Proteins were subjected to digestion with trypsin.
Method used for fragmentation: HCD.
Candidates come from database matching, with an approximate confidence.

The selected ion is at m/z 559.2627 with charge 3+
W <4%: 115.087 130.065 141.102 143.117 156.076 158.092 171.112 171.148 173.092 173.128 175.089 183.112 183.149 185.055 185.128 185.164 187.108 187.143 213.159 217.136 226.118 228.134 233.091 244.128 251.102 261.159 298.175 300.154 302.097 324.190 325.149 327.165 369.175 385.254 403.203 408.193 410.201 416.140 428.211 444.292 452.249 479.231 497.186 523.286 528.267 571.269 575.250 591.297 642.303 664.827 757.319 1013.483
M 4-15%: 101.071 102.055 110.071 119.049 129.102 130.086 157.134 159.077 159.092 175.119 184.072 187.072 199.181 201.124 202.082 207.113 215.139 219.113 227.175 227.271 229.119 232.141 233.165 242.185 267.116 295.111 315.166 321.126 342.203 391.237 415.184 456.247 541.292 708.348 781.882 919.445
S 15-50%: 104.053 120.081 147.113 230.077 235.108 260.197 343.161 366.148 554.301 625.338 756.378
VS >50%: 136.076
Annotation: 147.11 y1 | 260.20 y2 | 391.24 y3 | 554.30 y4 | 625.34 y5 | 756.38 y6 | 919.45 y7 | 230.08 b2 | 343.16 b3 | 456.25 b4 | 571.27 b5 | 642.30 b6 | 129.10 y1-H2O | 130.09 y1-NH3 | 242.19 y2-H2O | 325.15 b3-H2O | 202.08 a2 | 315.17 a3 | 159.08 internal-DA-CO | 187.07 internal-DA | 199.18 internal-LL-CO | 201.12 internal-DL-CO | 207.11 internal-AY-CO | 227.18 internal-LL | 229.12 internal-DL | 235.11 internal-AY | 267.12 internal-YM-CO | 295.11 internal-YM | 300.15 internal-LDA | 302.10 internal-DAD | 342.20 internal-DLL | 366.15 internal-YMA | 408.19 internal-YML | 415.18 internal-LDAD | 479.23 internal-AYML | 497.19 internal-MAYM | 104.05 imm. M | 136.08 imm. Y
Putative peptide: NDLLDADYMAYMLK
Estimated confidence: high, 99%
Mods: none | Chemical formula: C74H114N16O24S2 | Explained intensity: 66% | Backbone bonds with an ion: 12 of 13 | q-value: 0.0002 | Measured neutral mass: 1674.766 Da